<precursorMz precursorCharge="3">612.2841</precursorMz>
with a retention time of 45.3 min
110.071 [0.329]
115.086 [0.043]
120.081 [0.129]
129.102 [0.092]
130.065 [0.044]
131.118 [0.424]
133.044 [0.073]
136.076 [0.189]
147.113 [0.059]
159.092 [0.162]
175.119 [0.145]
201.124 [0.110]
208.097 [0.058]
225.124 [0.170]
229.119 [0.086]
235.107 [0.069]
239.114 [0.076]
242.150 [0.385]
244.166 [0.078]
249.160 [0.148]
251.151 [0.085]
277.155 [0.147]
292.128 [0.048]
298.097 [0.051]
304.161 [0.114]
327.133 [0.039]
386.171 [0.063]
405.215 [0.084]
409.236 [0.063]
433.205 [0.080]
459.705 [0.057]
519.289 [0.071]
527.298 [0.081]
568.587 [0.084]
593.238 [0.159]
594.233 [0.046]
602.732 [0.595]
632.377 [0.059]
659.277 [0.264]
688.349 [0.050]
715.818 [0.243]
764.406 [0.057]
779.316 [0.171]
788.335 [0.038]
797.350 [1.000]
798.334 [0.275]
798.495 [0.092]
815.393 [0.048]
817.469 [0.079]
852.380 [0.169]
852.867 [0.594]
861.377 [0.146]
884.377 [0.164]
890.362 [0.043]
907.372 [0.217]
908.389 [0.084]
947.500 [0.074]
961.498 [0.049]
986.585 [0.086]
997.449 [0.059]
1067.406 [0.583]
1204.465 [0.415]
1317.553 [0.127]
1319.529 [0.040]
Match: IQYLIHC[+57.0215]QWC[+57.0215]EER
Match probability: 99%
Modifications: carbamidomethylation on C7 and carbamidomethylation on C10
Chemical formula: C80H119N23O23S2
Monoisotopic mass: 1833.8291 Da
Intensity explained: 71%
Bond coverage: 12 of 12
Protein: tRNA (guanine(27)-N(2))-dimethyltransferase (Trmt1l, A2RSY6)
Location: 477-489
Measured neutral mass: 1833.830 Da
Residues the ladder does not order: none
What each peak is: 797.350 = y11^2+; 602.732 = y8^2+; 852.867 = y12-NH3^2+; 1067.406 = y7; 1204.465 = y8; 242.150 = b2; 110.071 = immonium H; 659.277 = y9^2+; 715.818 = y10^2+; 907.372 = y6; 136.076 = immonium Y; 779.316 = y5; 225.124 = b2-NH3; 852.380 = y12-H2O^2+; 159.092 = immonium W; 593.238 = y4; 249.160 = int(YL-CO); 277.155 = int(YL); 861.377 = y12^2+; 175.119 = y1; 1317.553 = y9; 304.161 = y2; 251.151 = int(IH); 405.215 = b3; 527.298 = int(YLIH); 433.205 = y3; 133.044 = immonium C(cam); 208.097 = y3-H2O^2+; 298.097 = int(HC[+57.0215]); 292.128 = int(QY)

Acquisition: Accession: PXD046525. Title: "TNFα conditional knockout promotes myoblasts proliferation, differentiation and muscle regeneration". The sample material stems from Mus musculus. Recorded for this sample: material: primary myoblasts; genotype: floxed control (Tnf flox); time: 2 days differentiation; extract: nuclear protein fraction. The digesting enzyme was trypsin. Setup: Orbitrap Exploris 480, HCD.